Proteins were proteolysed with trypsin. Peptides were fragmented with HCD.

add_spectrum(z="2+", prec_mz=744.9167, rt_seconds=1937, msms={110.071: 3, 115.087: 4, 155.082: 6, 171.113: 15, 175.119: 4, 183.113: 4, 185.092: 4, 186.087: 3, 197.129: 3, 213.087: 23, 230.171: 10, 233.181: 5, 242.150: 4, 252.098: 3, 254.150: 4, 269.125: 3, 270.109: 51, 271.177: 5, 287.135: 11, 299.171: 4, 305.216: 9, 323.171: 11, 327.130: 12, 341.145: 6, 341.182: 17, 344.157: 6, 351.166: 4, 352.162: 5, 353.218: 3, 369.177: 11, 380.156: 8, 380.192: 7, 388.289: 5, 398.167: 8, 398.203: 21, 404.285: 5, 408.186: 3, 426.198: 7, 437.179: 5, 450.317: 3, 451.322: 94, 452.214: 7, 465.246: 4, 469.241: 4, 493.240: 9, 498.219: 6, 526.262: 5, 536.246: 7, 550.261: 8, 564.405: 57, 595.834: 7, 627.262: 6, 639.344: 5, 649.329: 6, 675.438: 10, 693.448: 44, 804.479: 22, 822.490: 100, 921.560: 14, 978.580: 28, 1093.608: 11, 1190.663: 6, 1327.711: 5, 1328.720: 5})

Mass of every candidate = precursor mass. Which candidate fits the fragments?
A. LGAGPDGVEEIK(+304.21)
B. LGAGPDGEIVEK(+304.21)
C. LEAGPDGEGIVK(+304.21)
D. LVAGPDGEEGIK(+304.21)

A, LGAGPDGVEEIK(+304.21).

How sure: secure
Ion assignments:
155.08 → int(GP)
171.11 → b2
185.09 → int(PD-CO)
186.09 → int(GAG)
213.09 → int(PD)
242.15 → b3
270.11 → int(GPD)
271.18 → a4
299.17 → b4
305.22 → cleaved tag
327.13 → int(GPDG)
341.15 → int(AGPD)
369.18 → int(PDGV)
451.32 → y1
493.24 → b6-H2O
498.22 → int(PDGVE)
550.26 → b7-H2O
564.41 → y2
595.83 → y8 2+
627.26 → int(PDGVEE)
649.33 → b8-H2O
675.44 → y3-H2O
693.45 → y3
804.48 → y4-H2O
822.49 → y4
921.56 → y5
978.58 → y6
1093.61 → y7
1190.66 → y8